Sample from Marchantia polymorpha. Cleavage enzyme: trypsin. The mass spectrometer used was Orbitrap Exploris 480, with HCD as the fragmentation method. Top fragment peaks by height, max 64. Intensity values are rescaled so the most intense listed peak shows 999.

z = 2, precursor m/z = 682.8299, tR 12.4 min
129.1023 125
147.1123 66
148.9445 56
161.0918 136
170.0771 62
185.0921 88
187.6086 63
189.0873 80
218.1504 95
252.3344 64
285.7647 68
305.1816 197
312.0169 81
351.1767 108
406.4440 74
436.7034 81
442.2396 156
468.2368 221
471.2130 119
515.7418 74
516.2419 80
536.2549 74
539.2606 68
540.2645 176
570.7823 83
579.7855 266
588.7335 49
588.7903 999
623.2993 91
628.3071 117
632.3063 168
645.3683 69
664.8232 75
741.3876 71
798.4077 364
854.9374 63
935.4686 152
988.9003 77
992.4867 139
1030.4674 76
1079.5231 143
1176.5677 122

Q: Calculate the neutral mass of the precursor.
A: It comes to 1363.645 Da, via (m/z − 1.00728) × 2.

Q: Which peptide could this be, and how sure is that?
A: TSPSGHGIGEHSAK (firm)

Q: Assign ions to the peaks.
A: 588.7903 is y12++, 798.4077 is y8+, 579.7855 is y12-H2O++, 468.2368 is y9++, 305.1816 is y3+, 540.2645 is y11++, 632.3063 is y13++, 442.2396 is y4+, 935.4686 is y9+, 1079.5231 is y11+, 992.4867 is y10+, 161.0918 is a2+, 129.1023 is y1-H2O+, 1176.5677 is y12+, 628.3071 is y6+, 218.1504 is y2+, 623.2993 is y13-H2O++, 185.0921 is int SP, 189.0873 is b2+, 741.3876 is y7+, 147.1123 is y1+

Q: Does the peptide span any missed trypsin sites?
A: The peptide contains none.

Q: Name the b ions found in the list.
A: b2.

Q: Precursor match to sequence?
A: The computed m/z is 682.8313; the error is therefore -2.0 ppm.